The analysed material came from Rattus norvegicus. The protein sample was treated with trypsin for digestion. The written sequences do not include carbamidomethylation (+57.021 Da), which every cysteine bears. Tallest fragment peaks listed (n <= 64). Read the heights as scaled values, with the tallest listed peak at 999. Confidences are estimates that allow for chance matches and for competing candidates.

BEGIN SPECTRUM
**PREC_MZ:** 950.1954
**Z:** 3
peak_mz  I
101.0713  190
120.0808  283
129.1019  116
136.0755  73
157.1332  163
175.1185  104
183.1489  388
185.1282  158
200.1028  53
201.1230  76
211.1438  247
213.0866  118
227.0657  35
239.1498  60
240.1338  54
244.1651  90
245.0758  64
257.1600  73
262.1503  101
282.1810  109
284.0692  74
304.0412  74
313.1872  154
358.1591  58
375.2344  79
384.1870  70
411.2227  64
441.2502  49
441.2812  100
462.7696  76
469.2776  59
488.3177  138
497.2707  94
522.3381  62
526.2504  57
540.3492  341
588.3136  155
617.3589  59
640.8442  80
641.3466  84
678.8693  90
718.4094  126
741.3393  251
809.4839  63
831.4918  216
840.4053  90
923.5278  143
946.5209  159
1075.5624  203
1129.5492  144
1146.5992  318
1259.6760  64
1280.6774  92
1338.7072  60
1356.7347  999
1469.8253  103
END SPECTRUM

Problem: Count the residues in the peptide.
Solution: It has 26 residues.

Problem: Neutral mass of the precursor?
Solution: Using (m/z − 1.00728) × 3, the mass is 2847.564 Da.

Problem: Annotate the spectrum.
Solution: 175.1185 is y1, 262.1503 is y2, 375.2344 is y3, 488.3177 is y4, 617.3589 is y5, 718.4094 is y6, 831.4918 is y7, 946.5209 is y8, 1075.5624 is y9, 1146.5992 is y10, 1259.6760 is y11, 1356.7347 is y12, 678.8693 is y12++, 1469.8253 is y13, 185.1282 is b2, 313.1872 is b3, 441.2812 is b4, 540.3492 is b5, 809.4839 is b8, 923.5278 is b9, 1280.6774 is b12, 640.8442 is b12++, 522.3381 is b5-H2O, 157.1332 is a2, 183.1489 is int LP-CO, 200.1028 is int AQ, 201.1230 is int LS, 211.1438 is int LP, 227.0657 is int ED-H2O, 245.0758 is int ED, 257.1600 is int QK, 282.1810 is int PLA, 358.1591 is int LED, 384.1870 is int PTAN, 411.2227 is int PLAE, 497.2707 is int PTANL, 526.2504 is int PLAED, 101.0713 is imm Q, 641.3466 is b12++ isotope

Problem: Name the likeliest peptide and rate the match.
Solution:
- LAQKVPTANLEDVLPLAEDLTEILSR (99%)